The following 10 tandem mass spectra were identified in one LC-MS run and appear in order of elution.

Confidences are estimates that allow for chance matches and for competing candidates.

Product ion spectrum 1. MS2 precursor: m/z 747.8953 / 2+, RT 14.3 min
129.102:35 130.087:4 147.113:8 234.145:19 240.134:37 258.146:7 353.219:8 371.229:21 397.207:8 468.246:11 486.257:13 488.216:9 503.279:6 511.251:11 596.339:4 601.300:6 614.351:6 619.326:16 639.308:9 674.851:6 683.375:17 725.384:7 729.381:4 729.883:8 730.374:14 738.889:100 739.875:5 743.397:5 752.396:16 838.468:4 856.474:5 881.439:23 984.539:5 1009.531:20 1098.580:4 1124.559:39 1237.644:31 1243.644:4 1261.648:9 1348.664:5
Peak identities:
147.113	y1 +K
234.145	y2 +S
397.207	y3 +Y
511.251	y4 +N
639.308	y5 +Q
752.396	y6 +L
881.439	y7 +E
1009.531	y8 +K
1124.559	y9 +D
1237.644	y10 +I
619.326	y10(2+)
683.375	y11(2+) +K
258.146	b2 +EK
371.229	b3 +I
486.257	b4 +D
614.351	b5 +K
743.397	b6 +E
856.474	b7 +L
984.539	b8 +Q
1098.580	b9 +N
1261.648	b10 +Y
1348.664	b11 +S
129.102	y1-18
130.087	y1-17
240.134	b2-18
353.219	b3-18
468.246	b4-18
596.339	b5-18
725.384	b6-18
838.468	b7-18
1243.644	b10-18
738.889	precursor-18(2+)
Sequence: EKIDKELQNYSK (99%)

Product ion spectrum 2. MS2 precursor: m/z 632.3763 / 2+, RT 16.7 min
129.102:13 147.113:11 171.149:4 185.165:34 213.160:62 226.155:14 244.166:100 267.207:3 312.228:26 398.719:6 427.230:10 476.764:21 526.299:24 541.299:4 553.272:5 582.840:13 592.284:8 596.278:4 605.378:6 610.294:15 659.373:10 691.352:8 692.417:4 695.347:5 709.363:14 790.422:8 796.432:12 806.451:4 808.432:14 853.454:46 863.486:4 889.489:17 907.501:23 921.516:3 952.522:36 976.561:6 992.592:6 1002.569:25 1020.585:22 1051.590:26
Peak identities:
147.113	y1 +K
244.166	y2 +P
659.373	y6
796.432	y7 +H
398.719	y7(2+)
853.454	y8 +G
427.230	y8(2+)
952.522	y9 +V
476.764	y9(2+)
1051.590	y10 +V
526.299	y10(2+)
582.840	y11(2+) +L
213.160	b2 +VL
312.228	b3 +V
605.378	b6 +VGH
692.417	b7 +S
806.451	b8 +N
907.501	b9 +T
1020.585	b10 +I
129.102	y1-18
226.155	y2-18
889.489	b9-18
1002.569	b10-18
185.165	a2
992.592	a10
Sequence: VLVVGHSNTIPK (99%)

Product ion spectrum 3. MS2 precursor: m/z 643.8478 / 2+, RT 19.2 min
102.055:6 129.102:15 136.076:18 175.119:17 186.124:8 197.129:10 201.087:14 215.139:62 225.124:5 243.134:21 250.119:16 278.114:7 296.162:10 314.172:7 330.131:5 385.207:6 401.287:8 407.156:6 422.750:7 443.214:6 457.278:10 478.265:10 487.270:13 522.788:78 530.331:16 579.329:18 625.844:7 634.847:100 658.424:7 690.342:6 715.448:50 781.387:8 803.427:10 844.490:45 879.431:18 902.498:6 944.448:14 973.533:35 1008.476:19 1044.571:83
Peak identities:
175.119	y1 +R
401.287	y3 +IL
530.331	y4 +E
658.424	y5 +K
715.448	y6 +G
844.490	y7 +E
422.750	y7(2+)
973.533	y8 +E
487.270	y8(2+)
1044.571	y9 +A
522.788	y9(2+)
579.329	y10(2+) +I
243.134	b2 +EI
314.172	b3 +A
443.214	b4 +E
478.265	y8-18(2+)
225.124	b2-18
296.162	b3-18
102.055	a1
215.139	a2
634.847	precursor-18(2+)
186.124	internal-GK
201.087	internal-AE
330.131	internal-AEE
Sequence: EIAEEGKEILR (90%)

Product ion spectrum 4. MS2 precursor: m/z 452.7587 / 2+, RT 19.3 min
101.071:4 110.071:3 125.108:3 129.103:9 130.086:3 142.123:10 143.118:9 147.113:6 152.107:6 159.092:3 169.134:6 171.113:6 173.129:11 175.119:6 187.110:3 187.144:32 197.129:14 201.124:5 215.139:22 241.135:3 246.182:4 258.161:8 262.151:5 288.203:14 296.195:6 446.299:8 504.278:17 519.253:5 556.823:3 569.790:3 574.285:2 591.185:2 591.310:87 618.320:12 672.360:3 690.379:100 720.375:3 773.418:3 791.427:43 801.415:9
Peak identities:
175.119	y1 +R
288.203	y2 +L
504.278	y4 +SE
591.310	y5 +S
690.379	y6 +V
791.427	y7 +T
215.139	b2 +LT
574.285	y5-17
773.418	y7-18
197.129	b2-18
296.195	b3-18
187.144	a2
173.129	internal-TV-28
187.110	internal-VS
201.124	internal-TV
Sequence: LTVSSELR (99%)

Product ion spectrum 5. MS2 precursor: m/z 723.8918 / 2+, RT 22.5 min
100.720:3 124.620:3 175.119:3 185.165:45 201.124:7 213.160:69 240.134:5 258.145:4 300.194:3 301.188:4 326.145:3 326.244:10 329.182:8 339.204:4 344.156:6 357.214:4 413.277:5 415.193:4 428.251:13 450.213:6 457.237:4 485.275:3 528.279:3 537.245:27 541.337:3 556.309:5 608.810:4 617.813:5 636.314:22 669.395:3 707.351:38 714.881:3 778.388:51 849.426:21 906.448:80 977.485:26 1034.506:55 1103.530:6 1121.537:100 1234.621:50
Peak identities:
175.119	y1 +R
450.213	y3 +C[+71.0371]T
537.245	y4 +S
636.314	y5 +V
707.351	y6 +A
778.388	y7 +A
849.426	y8 +A
906.448	y9 +G
977.485	y10 +A
1034.506	y11 +G
1121.537	y12 +S
1234.621	y13 +I
617.813	y13(2+)
213.160	b2 +IV
326.244	b3 +I
413.277	b4 +S
541.337	b6 +GA
669.395	b8 +GA
1103.530	y12-18
608.810	y13-18(2+)
185.165	a2
714.881	precursor-18(2+)
201.124	internal-IS
240.134	internal-ISG-18
258.145	internal-ISG
300.194	internal-VIS
329.182	internal-ISGA
357.214	internal-VISG
Sequence: IVISGAGAAAVSC[+71.0371]TR (90%)

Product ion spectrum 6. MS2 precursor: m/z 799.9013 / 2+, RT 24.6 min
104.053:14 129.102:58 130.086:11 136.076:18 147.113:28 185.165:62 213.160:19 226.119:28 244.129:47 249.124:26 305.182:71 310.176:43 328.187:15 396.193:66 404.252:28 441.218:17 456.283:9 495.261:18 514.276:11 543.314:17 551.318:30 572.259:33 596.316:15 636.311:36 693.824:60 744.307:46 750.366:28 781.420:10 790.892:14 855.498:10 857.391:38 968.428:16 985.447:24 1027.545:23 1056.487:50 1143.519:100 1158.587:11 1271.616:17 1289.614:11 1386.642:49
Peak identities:
147.113	y1 +K
310.176	y2 +Y
441.218	y3 +M
572.259	y4 +M
744.307	y6 +GD
857.391	y7 +L
985.447	y8 +Q
1056.487	y9 +A
1143.519	y10 +S
1271.616	y11 +K
636.311	y11(2+)
1386.642	y12 +D
693.824	y12(2+)
750.366	y13(2+) +I
213.160	b2 +VI
328.187	b3 +D
456.283	b4 +K
543.314	b5 +S
855.498	b8 +AQL
1027.545	b10 +GD
514.276	b10(2+)
1158.587	b11 +M
1289.614	b12 +M
129.102	y1-18
130.086	y1-17
968.428	y8-17
185.165	a2
790.892	precursor-18(2+)
244.129	internal-DK
104.053	immonium M
136.076	immonium Y
Sequence: VIDKSAQLGDMMYK (99%)

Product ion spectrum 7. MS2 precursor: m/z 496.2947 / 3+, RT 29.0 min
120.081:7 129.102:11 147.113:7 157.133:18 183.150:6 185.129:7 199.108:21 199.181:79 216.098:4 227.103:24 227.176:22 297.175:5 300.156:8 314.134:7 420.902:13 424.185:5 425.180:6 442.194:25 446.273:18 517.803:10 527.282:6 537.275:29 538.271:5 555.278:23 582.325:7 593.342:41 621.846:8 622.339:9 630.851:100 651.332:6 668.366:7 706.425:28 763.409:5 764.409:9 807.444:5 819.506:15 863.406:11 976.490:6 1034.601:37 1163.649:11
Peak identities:
147.113	y1 +K
446.273	y4 +GNK
593.342	y5 +F
297.175	y5(2+)
706.425	y6 +L
819.506	y7 +I
1034.601	y9 +SQ
517.803	y9(2+)
1163.649	y10 +E
582.325	y10(2+)
630.851	y11(2+) +P
420.902	y11(3+)
227.176	b2 +II
668.366	b6
129.102	y1-18
621.846	y11-18(2+)
622.339	y11-17(2+)
651.332	b6-17
199.181	a2
199.108	internal-PE-28
216.098	internal-SQ
227.103	internal-PE
314.134	internal-PES
442.194	internal-PESQ
555.278	internal-PESQI
120.081	immonium F
Sequence: IIPESQILFGNKK (99%)

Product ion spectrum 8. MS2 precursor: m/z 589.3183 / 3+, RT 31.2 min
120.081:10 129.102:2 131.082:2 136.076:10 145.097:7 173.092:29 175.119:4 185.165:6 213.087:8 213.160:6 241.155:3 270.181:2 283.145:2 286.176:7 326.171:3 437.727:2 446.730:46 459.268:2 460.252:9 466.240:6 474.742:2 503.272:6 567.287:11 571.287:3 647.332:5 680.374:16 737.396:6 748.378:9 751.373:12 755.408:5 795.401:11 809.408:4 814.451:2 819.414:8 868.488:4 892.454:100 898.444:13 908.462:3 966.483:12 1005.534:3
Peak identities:
175.119	y1 +R
460.252	y4 +GLD
751.373	y6 +YQ
898.444	y7 +F
755.408	b8
868.488	b9 +I
571.287	y5-17
737.396	b8-18
120.081	immonium F
136.076	immonium Y
Sequence: NTKGPVASIFYQGLDR (90%)
Probably co-isolated: TAIPDITGSFR/2 at m/z 589.32, with b2 173.092, b3 286.176, y4 466.240, y5 567.287, y6 680.374, y7 795.401, y8 892.454, y9 1005.534

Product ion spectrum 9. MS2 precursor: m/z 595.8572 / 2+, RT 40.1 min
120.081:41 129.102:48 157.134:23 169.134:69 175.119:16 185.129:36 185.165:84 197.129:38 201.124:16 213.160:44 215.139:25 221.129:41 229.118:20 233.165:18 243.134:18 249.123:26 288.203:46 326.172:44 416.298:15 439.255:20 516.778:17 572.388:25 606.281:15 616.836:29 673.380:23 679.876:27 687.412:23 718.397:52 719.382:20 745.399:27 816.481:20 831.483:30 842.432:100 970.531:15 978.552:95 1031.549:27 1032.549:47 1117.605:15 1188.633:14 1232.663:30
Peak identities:
718.397	y6
831.483	y7 +I
978.552	y8 +F
213.160	b2 +IV
129.102	y1-18
185.165	a2
120.081	immonium F
Sequence: IVFITEDILK (90%)
Probably co-isolated: IALMGLAFKPNIDDLR/3 at m/z 596.34, with y1 175.119, b2 185.129, y2 288.203, y7 842.432, y8 970.531, y9 1117.605, y10 1188.633

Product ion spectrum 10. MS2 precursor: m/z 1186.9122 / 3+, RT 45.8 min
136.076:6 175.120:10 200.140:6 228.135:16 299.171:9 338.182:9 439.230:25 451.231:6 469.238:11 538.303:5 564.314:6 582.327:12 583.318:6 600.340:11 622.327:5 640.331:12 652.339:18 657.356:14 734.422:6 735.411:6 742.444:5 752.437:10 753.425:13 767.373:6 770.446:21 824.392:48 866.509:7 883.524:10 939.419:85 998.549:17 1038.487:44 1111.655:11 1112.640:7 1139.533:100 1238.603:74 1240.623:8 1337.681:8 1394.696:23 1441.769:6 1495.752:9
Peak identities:
175.120	y1 +R
338.182	y2 +Y
439.230	y3 +T
538.303	y4 +V
652.339	y5 +N
767.373	y6 +D
824.392	y7 +G
939.419	y8 +D
1038.487	y9 +V
1139.533	y10 +T
1238.603	y11 +V
1337.681	y12 +V
1394.696	y13 +G
1495.752	y14 +T
228.135	b2 +NL
299.171	b3 +A
600.340	b6 +STL
657.356	b7 +G
770.446	b8 +I
883.524	b9 +L
998.549	b10 +D
1111.655	b11 +I
1441.769	b14 +SNE
469.238	b5-18
582.327	b6-18
583.318	b6-17
640.331	b7-17
752.437	b8-18
753.425	b8-17
866.509	b9-17
200.140	a2
742.444	a8
136.076	immonium Y
Sequence: NLASTLGILDISNETYNDETGVVTVDGDNVTYR (99%)

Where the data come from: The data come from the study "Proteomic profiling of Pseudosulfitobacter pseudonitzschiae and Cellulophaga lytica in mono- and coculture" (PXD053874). The study's record names Cellulophaga lytica and Pseudosulfitobacter pseudonitzschiae. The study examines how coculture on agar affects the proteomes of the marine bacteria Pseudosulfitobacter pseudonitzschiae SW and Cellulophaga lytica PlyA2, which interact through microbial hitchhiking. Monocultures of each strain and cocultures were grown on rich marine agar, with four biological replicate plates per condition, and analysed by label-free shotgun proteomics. Enzyme: trypsin. The instrument was Orbitrap Exploris 480, and the fragmentation method was HCD.